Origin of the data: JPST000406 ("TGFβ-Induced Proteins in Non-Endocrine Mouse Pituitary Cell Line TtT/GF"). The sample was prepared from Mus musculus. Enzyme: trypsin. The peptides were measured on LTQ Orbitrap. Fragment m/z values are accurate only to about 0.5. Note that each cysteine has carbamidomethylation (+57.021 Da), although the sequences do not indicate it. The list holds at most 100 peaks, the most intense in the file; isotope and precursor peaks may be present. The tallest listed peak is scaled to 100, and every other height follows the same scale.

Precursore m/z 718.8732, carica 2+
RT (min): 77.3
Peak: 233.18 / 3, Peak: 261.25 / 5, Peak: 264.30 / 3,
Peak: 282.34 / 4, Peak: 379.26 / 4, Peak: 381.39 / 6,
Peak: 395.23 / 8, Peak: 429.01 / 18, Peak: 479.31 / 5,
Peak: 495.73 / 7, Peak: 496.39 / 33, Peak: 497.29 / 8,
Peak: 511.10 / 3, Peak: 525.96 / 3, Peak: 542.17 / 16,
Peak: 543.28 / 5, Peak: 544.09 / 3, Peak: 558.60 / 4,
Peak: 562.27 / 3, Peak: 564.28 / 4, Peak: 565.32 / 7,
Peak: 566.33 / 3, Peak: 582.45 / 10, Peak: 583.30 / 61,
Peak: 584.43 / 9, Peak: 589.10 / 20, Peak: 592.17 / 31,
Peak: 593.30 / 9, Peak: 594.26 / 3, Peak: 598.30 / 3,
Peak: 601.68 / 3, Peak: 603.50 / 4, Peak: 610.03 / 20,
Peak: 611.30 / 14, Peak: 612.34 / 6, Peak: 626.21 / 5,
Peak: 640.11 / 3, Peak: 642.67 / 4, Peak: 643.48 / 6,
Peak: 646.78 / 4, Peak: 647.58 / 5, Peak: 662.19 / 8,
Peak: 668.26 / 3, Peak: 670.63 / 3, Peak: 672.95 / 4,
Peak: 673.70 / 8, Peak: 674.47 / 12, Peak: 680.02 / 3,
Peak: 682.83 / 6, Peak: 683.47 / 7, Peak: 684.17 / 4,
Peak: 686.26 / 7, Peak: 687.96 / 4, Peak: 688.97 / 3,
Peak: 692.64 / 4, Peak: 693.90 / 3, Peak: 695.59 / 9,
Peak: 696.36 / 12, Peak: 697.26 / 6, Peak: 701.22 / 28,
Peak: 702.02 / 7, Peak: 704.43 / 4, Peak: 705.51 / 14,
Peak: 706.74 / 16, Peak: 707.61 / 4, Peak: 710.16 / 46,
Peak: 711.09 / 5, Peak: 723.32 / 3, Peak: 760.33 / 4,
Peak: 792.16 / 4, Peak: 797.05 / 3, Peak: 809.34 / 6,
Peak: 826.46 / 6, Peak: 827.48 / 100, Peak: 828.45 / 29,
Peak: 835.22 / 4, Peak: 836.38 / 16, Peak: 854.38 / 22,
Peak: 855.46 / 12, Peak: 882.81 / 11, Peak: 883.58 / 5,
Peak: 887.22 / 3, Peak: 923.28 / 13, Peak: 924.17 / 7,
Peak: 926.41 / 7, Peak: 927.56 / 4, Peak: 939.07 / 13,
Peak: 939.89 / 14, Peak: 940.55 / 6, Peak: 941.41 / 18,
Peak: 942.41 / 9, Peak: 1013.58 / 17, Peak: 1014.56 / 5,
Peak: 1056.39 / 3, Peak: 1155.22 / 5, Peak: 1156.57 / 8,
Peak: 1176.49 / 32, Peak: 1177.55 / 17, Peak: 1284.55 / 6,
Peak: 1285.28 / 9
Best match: LFYSVLMSDVEK[Label:13C(6)]
Confidence: 99%
PTMs: a heavy SILAC label on K12 | Formula: C60[13C]6H103N13O20S | Error: -3.2 ppm | Share of listed intensity explained: 57% | Bond coverage: 10 of 11 | Protein match: NADP-dependent malic enzyme (Me1, P06801) | Neutral mass: 1435.732 Da
Peak identities: 282.34 [y2+] | 381.39 [y3+] | 496.39 [y4+] | 583.30 [y5+] | 827.48 [y7+] | 926.41 [y8+] | 1013.58 [y9+] | 1176.49 [y10+] | 589.10 [y10++] | 261.25 [b2+] | 511.10 [b4+] | 723.32 [b6+] | 854.38 [b7+] | 941.41 [b8+] | 1056.39 [b9+] | 1284.55 [b11+] | 565.32 [y5-H2O+] | 696.36 [y6-H2O+] | 809.34 [y7-H2O+] | 592.17 [b5-H2O+] | 705.51 [b6-H2O+] | 836.38 [b7-H2O+] | 233.18 [a2+] | 582.45 [a5+] | 710.16 [precursor-H2O++] | 497.29 [y4+ isotope] | 584.43 [y5+ isotope] | 593.30 [b5-H2O+ isotope] | 828.45 [y7+ isotope] | 855.46 [b7+ isotope] | 927.56 [y8+ isotope] | 942.41 [b8+ isotope] | 1014.56 [y9+ isotope] | 1177.55 [y10+ isotope]